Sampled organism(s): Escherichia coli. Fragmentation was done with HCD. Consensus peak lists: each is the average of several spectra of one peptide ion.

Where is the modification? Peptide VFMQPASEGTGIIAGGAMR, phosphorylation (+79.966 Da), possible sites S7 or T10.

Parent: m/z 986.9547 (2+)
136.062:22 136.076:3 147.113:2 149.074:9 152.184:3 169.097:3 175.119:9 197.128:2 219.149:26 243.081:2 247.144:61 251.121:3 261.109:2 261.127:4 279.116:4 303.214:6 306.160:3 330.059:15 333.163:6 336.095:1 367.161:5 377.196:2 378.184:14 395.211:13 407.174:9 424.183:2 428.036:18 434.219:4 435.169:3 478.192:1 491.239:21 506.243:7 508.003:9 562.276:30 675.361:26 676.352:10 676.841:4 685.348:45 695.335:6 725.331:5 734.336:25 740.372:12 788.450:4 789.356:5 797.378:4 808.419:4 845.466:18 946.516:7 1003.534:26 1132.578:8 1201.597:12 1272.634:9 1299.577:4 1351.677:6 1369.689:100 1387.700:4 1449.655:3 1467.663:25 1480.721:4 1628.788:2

What is seen for y10 at 946.516, y11 at 1003.534 and y12 at 1132.578 fits S7 and does not fit T10. The modification sits at S7, so the peptide is VFMQPAS[+79.9663]EGTGIIAGGAMR.

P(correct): 0.99
Annotation: 1369.69: y15-H3PO4, 247.14: b2, 685.35: y15-H3PO4++, 562.28: y6, 675.36: y7, 219.15: a2, 1003.53: y11, 734.34: y15++, 1467.66: y15, 491.24: y5, 845.47: y9, 378.18: b3, 1201.60: y13-H3PO4, 407.17: int FMQ, 175.12: y1, 1272.63: y14-H3PO4, 1132.58: y12, 506.24: b4, 946.52: y10, 725.33: y15-H2O++, 789.36: y16-H2O++, 1299.58: y13, 434.22: y4, 788.45: y8, 279.12: int FM, 251.12: int FM-CO, 306.16: y2, 1449.66: y15-H2O, 169.10: int PA, 1628.79: y17-H3PO4, 377.20: y3, 336.10: int PAS[+79.9663]